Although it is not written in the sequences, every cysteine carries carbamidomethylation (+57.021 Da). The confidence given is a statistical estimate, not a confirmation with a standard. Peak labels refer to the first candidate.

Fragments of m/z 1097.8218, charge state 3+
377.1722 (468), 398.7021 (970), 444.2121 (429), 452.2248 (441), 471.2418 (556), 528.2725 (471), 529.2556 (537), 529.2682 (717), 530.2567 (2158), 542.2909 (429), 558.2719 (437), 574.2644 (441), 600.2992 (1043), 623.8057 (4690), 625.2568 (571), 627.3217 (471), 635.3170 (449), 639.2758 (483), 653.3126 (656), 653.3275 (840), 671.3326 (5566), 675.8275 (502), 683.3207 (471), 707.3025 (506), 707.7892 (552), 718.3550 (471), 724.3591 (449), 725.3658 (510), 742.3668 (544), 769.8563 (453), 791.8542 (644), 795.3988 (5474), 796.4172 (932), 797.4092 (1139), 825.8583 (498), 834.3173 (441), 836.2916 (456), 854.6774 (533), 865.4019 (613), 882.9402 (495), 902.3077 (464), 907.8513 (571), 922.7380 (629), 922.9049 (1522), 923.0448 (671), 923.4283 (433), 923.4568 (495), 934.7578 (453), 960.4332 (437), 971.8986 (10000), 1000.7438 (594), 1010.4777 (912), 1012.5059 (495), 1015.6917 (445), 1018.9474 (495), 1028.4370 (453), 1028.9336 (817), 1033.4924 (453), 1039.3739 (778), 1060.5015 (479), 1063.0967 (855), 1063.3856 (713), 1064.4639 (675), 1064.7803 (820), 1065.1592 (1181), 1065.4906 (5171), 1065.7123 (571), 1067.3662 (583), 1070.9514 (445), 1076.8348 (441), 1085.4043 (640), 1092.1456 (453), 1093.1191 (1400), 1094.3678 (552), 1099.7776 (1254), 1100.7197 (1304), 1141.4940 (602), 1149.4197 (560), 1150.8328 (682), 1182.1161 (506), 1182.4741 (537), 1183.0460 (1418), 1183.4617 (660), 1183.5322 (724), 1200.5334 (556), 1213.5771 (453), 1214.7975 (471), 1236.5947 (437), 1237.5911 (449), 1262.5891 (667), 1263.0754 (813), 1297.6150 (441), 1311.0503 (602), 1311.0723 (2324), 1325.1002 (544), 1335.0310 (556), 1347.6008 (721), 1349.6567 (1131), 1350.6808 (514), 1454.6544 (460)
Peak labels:
y17 2+	971.8986
b8	671.3326
y7	795.3988
y11 2+	623.8057
y24 2+	1311.0723
y4	530.2567
y17-H3PO4 2+	922.9049
parent-H3PO4 3+	1065.1592
b15	1349.6567
b7	600.2992
b12	1010.4777
b8-H2O	653.3275
y18 2+ isotope	1028.9336
y20 2+	1141.4940
y14-H3PO4 2+	742.3668
b6	529.2556
y12 2+	707.3025
y15-H3PO4 2+	825.8583
y8	923.4568
y18 2+	1028.4370
parent-NH3 3+	1092.1456
y23-H3PO4 2+	1213.5771
b14 isotope	1237.5911
y25-H3PO4 2+	1297.6150
b14	1236.5947
Proposed peptide: VAESAAAAPQGGPELPPS[Phospho]PAS[Phospho]PPEQPPAPEER
Conf.: good
Modifications: phosphorylation on S18 and phosphorylation on S21 | Share of listed intensity explained: 46% | Bond coverage: 11 of 31 | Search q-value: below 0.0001 | From protein: PWWP domain-containing protein 2A (PWWP2A, Q96N64) | Position in protein: 99-130 | Taxon: Homo sapiens | Measured neutral mass: 3290.444 Da

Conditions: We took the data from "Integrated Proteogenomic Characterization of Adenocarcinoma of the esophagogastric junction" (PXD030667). Species of origin: Homo sapiens. Cleaved with trypsin. Spectrometer: autoflex.